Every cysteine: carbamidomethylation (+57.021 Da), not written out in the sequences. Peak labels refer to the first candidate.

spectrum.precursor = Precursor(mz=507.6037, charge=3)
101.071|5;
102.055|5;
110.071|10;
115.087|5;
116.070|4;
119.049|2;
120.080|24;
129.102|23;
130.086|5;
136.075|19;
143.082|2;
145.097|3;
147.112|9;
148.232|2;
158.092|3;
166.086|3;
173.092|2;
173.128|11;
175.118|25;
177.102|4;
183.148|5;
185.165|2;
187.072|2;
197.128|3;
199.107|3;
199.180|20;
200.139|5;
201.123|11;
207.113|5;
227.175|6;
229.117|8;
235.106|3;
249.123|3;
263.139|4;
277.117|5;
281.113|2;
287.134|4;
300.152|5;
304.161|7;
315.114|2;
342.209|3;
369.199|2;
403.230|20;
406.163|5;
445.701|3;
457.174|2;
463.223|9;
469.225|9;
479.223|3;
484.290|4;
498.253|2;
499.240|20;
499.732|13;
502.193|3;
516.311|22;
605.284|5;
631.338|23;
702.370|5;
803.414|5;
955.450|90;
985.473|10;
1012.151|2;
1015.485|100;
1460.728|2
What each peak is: 175.118: y1 | 304.161: y2 | 403.230: y3 | 516.311: y4 | 631.338: y5 | 702.370: y6 | 803.414: y7 | 200.139: b2 | 605.284: b5 | 158.092: y1-NH3 | 287.134: y2-NH3 | 300.152: internal ADL | 102.055: Imm-E | 120.080: Imm-F
Interpretation: AKFEELTADLVER (high, 99%)
Mods: none
Chemical formula: C67H109N17O23
Calculated mass: 1519.7882 Da
Bonds covered: 9 of 12
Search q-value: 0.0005
Measured neutral mass: 1519.789 Da
Residues the ladder does not order: A1-K2, F3-E5

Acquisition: Digestion enzyme: trypsin. The mass spectrometer was Q Exactive. Fragments with a clear isotope pattern were recalculated as singly charged ions.